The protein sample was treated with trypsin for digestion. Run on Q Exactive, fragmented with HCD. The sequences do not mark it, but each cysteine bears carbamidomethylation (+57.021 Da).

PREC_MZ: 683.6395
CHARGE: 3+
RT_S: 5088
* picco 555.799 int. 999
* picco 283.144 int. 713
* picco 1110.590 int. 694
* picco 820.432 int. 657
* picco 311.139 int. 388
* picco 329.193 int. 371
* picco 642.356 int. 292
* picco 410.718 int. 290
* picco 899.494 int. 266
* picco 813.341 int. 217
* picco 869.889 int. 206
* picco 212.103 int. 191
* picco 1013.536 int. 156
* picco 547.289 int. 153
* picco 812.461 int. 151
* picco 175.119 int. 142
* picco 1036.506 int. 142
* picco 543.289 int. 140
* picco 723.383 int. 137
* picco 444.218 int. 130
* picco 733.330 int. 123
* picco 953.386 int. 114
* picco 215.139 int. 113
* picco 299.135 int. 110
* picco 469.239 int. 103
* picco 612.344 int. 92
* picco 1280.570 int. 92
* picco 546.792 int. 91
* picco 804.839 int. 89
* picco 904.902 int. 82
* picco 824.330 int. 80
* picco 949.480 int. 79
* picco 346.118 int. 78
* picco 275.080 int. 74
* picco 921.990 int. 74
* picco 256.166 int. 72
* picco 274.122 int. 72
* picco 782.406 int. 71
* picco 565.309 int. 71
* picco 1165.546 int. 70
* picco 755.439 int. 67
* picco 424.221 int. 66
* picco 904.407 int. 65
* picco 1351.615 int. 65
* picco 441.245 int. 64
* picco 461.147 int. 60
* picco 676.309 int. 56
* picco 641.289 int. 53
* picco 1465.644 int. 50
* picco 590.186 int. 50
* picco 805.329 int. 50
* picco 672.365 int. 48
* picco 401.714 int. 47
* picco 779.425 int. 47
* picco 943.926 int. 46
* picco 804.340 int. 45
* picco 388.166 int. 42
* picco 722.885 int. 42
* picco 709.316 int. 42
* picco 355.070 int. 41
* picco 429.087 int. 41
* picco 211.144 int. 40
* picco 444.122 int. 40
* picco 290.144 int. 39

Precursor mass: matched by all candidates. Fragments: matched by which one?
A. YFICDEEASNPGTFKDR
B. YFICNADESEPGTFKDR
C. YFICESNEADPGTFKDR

B

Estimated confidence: 99%
Assigned peaks: {"175.119": "y1 +R", "290.144": "y2 +D", "565.309": "y4 +FK", "723.383": "y6 +GT", "820.432": "y7 +P", "410.718": "y7++", "949.480": "y8 +E", "1036.506": "y9 +S", "1165.546": "y10 +E", "1280.570": "y11 +D", "1351.615": "y12 +A", "676.309": "y12++", "1465.644": "y13 +N", "733.330": "y13++", "813.341": "y14++ +C", "869.889": "y15++ +I", "311.139": "b2 +YF", "424.221": "b3 +I", "401.714": "y7-H2O++", "804.340": "y14-H2O++", "804.839": "y14-NH3++", "283.144": "a2", "274.122": "internal IC", "275.080": "internal CN", "346.118": "internal CNA", "388.166": "internal ICN", "461.147": "internal CNAD"}
Likely co-fragmented peptide: AAIPNSGIVVDGPR, 2+, precursor 683.38. Ions: b3 256.166, y3 329.193, y4 444.218, y5 543.289, y6 642.356, y7 755.439, y8 812.461, y9 899.494, y10 1013.536, y11 1110.590